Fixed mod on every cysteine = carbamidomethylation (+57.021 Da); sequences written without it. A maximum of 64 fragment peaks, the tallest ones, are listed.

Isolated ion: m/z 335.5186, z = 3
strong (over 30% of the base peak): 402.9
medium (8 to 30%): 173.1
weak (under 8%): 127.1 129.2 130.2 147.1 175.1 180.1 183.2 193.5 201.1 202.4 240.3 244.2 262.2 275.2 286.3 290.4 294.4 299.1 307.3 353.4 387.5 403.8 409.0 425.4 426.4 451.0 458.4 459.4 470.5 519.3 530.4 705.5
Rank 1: SIVWDEKK
Estimated confidence: high
Close rivals: nothing close
Mods: none
Elemental formula: C46H73N11O14
Calculated monoisotopic mass: 1003.5338 Da
Intensity explained: 73%
Backbone bonds with an ion: 5 of 7
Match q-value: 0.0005
Taxon: Homo sapiens
Neutral mass: 1003.534 Da
Annotation: 402.9: y6^2+; 173.1: a2; 201.1: b2; 353.4: y5^2+; 519.3: y4; 275.2: y2; 459.4: y7^2+

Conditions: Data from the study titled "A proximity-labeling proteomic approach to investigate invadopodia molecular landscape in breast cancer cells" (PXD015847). Sampled organism(s): Homo sapiens. The sample: strain: MDA-MB-231; material: cells; extract: avidin pulldown of biotinylated proteins. Cleaved with trypsin. Instrument of acquisition: LTQ Orbitrap Velos. Expect fragment mass errors of up to 0.5 m/z.